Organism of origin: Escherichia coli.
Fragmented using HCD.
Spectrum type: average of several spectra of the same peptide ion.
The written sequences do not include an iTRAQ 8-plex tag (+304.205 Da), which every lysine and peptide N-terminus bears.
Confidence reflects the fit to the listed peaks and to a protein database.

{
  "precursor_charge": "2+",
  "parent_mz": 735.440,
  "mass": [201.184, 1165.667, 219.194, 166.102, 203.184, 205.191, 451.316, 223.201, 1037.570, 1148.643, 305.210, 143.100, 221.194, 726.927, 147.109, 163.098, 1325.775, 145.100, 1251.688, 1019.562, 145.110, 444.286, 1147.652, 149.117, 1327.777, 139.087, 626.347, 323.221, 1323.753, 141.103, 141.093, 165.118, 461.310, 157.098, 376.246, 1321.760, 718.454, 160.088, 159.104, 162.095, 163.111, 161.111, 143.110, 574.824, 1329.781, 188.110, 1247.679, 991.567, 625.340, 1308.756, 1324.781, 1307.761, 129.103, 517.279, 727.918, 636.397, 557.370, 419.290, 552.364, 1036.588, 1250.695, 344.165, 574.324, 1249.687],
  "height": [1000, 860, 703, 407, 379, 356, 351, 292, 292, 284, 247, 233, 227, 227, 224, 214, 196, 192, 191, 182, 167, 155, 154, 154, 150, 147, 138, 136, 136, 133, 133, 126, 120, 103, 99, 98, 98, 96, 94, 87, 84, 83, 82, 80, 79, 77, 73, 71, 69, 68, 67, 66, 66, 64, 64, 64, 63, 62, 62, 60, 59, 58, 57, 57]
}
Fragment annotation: 451.316 [y1 +K], 461.310 [b1 +R], 1019.562 [b6], 991.567 [y6-H2O], 557.370 [b2-NH3], 726.927 [parent-NH3++], 305.210 [whole tag]
Best candidate: RIQGMEK
Certainty: highly likely
Modifications: only the fixed ones | Molecular formula: C49[13C]14H112N18[15N]2O17S | Cleavages seen: 2 of 6 | Source protein: Aconitate hydratase B (acnB, P36683) | Order taken from the database: I2-E6